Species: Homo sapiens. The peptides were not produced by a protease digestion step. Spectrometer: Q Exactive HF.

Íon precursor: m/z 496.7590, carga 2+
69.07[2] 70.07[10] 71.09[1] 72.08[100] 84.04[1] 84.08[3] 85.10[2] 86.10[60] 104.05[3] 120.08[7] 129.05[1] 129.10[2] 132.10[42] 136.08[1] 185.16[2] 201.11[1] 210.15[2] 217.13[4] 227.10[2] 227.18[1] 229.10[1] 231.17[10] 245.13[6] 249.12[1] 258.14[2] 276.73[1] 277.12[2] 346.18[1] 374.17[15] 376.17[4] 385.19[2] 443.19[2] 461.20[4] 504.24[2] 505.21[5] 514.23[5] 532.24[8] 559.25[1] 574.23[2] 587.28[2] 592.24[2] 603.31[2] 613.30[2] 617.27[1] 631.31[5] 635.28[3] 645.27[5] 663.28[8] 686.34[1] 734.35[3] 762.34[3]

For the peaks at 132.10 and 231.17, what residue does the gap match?
A gap of 99.07 fits valine (V), residue mass 99.07.

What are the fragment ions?
y1 +I 132.10, y2 +V 231.17, b2 +MP 229.10, b3 +F 376.17, b4 +E 505.21, b5 +S 592.24, b6 +A 663.28, b7 +V 762.34, b5-H2O 574.23, b6-H2O 645.27, a2 201.11, a6 635.28, a7 734.35, int PF-CO 217.13, int PF 245.13, int FE-CO 249.12, int SAV 258.14, int FE 277.12, int PFE 374.17, int PFES 461.20, int PFESA 532.24, int PFESAV 631.31, immonium P 70.07, immonium V 72.08, immonium E-H2O 84.04, immonium L/I 86.10, immonium M 104.05, immonium F 120.08

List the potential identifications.
MPFESAVVI, 99%

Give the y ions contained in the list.
y1 and y2.

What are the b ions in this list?
b2, b3, b4, b5, b6 and b7.

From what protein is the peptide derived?
TBC1 domain family member 9B (TBC1D9B, Q66K14), residues 679 to 687.